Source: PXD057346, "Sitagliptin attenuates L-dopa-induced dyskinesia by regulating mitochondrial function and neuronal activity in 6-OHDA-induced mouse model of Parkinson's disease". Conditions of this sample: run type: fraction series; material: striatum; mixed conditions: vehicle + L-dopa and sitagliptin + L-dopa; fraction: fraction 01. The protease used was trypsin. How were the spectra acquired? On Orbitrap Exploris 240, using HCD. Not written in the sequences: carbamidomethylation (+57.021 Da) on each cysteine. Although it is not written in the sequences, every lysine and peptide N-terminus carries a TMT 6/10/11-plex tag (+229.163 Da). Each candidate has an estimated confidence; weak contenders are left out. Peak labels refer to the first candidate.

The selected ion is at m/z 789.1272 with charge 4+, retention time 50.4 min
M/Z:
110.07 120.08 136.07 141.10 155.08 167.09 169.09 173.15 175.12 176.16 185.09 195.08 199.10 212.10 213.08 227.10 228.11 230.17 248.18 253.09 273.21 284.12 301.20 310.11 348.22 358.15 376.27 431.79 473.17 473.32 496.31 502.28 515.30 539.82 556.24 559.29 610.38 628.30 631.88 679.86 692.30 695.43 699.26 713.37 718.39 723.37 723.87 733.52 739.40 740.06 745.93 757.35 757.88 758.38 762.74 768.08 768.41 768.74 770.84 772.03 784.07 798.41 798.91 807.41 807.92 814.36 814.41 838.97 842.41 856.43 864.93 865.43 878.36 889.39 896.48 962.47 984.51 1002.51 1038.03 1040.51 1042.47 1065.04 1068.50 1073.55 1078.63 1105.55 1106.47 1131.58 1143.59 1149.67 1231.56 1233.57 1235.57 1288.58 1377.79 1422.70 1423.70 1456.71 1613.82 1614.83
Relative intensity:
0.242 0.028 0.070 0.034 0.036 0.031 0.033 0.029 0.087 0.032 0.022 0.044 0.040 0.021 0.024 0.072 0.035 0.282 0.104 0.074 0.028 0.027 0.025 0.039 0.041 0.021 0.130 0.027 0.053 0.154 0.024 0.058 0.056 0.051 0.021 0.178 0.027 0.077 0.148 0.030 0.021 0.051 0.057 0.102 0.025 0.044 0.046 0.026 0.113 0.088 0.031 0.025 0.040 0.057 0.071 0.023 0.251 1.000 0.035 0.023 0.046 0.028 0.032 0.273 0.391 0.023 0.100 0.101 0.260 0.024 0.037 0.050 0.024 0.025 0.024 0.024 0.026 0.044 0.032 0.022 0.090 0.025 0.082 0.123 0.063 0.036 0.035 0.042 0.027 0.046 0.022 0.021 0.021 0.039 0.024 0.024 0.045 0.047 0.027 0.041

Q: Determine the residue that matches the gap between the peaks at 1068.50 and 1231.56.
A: The residue matching the gap of 163.06 is tyrosine (Y), residue mass 163.06.

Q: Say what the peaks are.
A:
immonium H	110.07
immonium F	120.08
immonium Y	136.07
y1	175.12
int GPG	212.10
tag ion	230.17
int PGE	284.12
int GHD	310.11
y3++	348.22
int YGH	358.15
int YGHD	473.17
b4	502.28
b5	559.29
y10++	679.86
y3	695.43
int PEYGHD	699.26
b7	713.37
y11++	723.37
y11++ iso1	723.87
b14++	770.84
y13-H2O++	798.41
y13-H2O++ iso1	798.91
y13++	807.41
y13++ iso1	807.92
a8	814.41
b8	842.41
y14++	864.93
y14++ iso1	865.43
b17-H2O++	889.39
y6	984.51
a10	1040.51
b10	1068.50
y7	1131.58
b11	1231.56
b12	1288.58
y13	1613.82
y13 iso1	1614.83

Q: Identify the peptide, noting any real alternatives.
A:
* GGSAGPGEPEYGHDPASGGIFSSDYKR [99%]

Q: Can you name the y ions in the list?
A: y1, y3, y6, y7, y10, y11, y13 and y14.